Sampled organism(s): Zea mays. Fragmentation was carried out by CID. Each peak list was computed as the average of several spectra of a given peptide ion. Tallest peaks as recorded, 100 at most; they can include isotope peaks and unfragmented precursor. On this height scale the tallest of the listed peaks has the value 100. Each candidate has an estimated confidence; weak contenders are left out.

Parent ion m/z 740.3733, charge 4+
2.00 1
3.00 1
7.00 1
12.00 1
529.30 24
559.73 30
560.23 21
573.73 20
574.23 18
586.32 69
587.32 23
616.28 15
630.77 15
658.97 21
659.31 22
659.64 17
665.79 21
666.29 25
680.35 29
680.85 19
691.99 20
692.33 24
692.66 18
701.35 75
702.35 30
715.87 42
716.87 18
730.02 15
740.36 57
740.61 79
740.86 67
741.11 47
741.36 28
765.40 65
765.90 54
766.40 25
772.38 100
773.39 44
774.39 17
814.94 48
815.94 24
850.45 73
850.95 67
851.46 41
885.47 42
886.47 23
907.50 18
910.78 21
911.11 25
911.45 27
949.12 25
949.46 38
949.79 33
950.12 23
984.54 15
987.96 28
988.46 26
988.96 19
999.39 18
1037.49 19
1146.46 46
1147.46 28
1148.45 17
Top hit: IDMGC[+57.0215]HIDGFIAVVAHTHVIAN[+0.9840]GPVTGR [99%]
Modifications: carbamidomethylation on C5 and deamidation on N22
Elemental formula: C129H204N38O38S2
Bonds covered: 15 of 27
Residues whose order the peaks leave open: M3-G9, H16-H18, P24-R28
Assigned peaks: 529.30 (y5) | 573.73 (b10^2+) | 574.23 (b10^2+ 13C) | 586.32 (y6) | 587.32 (y6 13C) | 658.97 (b18^3+) | 659.31 (b18^3+ 13C) | 659.64 (b18^3+ 13C2) | 665.79 (b12^2+) | 666.29 (b12^2+ 13C) | 680.35 (y13^2+) | 680.85 (y13^2+ 13C) | 691.99 (b19^3+) | 692.33 (b19^3+ 13C) | 692.66 (b19^3+ 13C2) | 701.35 (y7) | 702.35 (y7 13C) | 715.87 (y14^2+) | 740.36 (precursor^4+) | 740.61 (precursor^4+ 13C) | 740.86 (precursor^4+ 13C2) | 741.11 (precursor^4+ 13C3) | 765.40 (y15^2+) | 765.90 (y15^2+ 13C) | 766.40 (y15^2+ 13C2) | 772.38 (y8) | 773.39 (y8 13C) | 774.39 (y8 13C2) | 814.94 (y16^2+) | 850.45 (y17^2+) | 850.95 (y17^2+ 13C) | 851.46 (y17^2+ 13C2) | 885.47 (y9) | 886.47 (y9 13C) | 910.78 (y26^3+) | 911.11 (y26^3+ 13C) | 911.45 (y26^3+ 13C2) | 949.12 (y27^3+) | 949.46 (y27^3+ 13C) | 949.79 (y27^3+ 13C2) | 950.12 (y27^3+ 13C3) | 984.54 (y10) | 987.96 (b18^2+) | 988.46 (b18^2+ 13C) | 988.96 (b18^2+ 13C2) | 999.39 (b9) | 1037.49 (b19^2+) | 1146.46 (b10) | 1147.46 (b10 13C) | 1148.45 (b10 13C2)